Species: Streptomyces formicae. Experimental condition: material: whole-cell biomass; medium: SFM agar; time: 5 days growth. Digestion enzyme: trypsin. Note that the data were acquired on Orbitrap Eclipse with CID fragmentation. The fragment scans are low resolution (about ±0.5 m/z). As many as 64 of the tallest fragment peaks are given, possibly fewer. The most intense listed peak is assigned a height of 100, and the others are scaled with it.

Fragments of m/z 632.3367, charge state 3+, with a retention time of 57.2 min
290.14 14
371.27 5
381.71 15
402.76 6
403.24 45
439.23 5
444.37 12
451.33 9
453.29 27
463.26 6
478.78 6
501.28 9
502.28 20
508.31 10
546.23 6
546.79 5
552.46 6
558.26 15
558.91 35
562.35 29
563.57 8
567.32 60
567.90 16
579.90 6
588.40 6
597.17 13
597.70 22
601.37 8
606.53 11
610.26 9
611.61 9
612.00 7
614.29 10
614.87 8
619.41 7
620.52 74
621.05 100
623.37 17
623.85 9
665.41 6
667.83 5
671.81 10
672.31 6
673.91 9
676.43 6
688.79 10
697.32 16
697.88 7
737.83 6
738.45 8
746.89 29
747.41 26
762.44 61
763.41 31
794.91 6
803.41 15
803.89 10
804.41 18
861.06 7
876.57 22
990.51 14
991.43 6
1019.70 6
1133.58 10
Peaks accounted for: 290.14 y2, 381.71 y6^2+, 403.24 y3, 439.23 y7^2+, 444.37 b7-H2O^2+, 453.29 b7^2+, 463.26 b2, 501.28 b8-H2O^2+, 502.28 y4, 546.23 y9^2+, 558.26 b9-H2O^2+, 562.35 b3, 567.32 b9^2+, 610.26 y10^2+, 619.41 b4, 665.41 y5, 676.43 b5, 697.32 b11^2+, 746.89 b12^2+, 762.44 y6, 763.41 y6 M+1, 803.41 b13^2+, 804.41 b6, 861.06 b14^2+, 876.57 y7, 990.51 y8, 991.43 y8 M+1, 1019.70 b8, 1133.58 b9
Hits:
* [+304.2071]-SAVGGQTNNPYVLDR | firm, 99%
PTMs: a TMTpro tag on the N-terminus; Molecular formula: C75[13C]7H132N22[15N]2O27; Theoretical neutral mass: 1893.9869 Da; Mass error: +0.7 ppm; Matched intensity: 51%; Cleavages seen: 13 of 14; Protein: N-carbamoylputrescine amidase (KY5_6137c, A0A291QI86); Residues: 125-139; Organism: Streptomyces formicae; Precursor neutral mass: 1893.988 Da; Residues whose order the peaks leave open: S1-A2